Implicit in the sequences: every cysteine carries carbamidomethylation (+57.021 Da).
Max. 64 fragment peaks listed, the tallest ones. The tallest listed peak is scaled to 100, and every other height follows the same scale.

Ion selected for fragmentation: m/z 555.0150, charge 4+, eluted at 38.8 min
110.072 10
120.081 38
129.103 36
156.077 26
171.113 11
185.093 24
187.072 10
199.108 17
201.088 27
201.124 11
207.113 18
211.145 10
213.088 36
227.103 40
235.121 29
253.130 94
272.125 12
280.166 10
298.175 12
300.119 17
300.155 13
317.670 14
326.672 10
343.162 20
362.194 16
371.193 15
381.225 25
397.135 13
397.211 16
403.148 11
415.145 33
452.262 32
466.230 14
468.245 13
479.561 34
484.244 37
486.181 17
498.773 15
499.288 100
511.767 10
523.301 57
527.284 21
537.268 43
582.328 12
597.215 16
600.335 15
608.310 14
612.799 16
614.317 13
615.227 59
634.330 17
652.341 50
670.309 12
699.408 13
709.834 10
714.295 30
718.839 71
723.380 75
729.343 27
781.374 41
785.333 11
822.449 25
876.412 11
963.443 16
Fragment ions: 156.077 y1; 253.130 y2; 381.225 y3; 452.262 y4; 523.301 y5; 326.672 y6++; 723.380 y7; 362.194 y7++; 822.449 y8; 511.767 y10++; 612.799 y12++; 670.309 y13++; 718.839 y14++; 479.561 y14+++; 185.093 b2; 298.175 b3; 484.244 b5; 781.374 b8; 235.121 y2-H2O; 317.670 y6-H2O++; 709.834 y14-H2O++; 280.166 b3-H2O; 466.230 b5-H2O; 537.268 b6-H2O; 171.113 internal LG; 187.072 internal GE; 199.108 internal PE-CO; 201.088 internal EA; 211.145 internal PL; 213.088 internal PD; 227.103 internal PE; 272.125 internal AEA; 300.119 internal PDS; 300.155 internal LGE; 343.162 internal AEAA; 371.193 internal LGEA; 397.211 internal PLGE; 403.148 internal SDAE; 415.145 internal PDSD; 468.245 internal PLGEA; 486.181 internal PDSDA; 615.227 internal PDSDAE; 110.072 imm H
Shortlist:
1) SPLGEAPEPDSDAEVAEAAKPH [99%]
Modified residues: none | Molecular formula: C94H145N25O37 | Intensity explained: 69% | Precursor neutral mass: 2216.031 Da | Order taken from the database: S1-P2, G4-E5, A6-E8, S11-D12, A13-E14

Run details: The sample derives from Homo sapiens. Tandem mass spectra were obtained by HCD.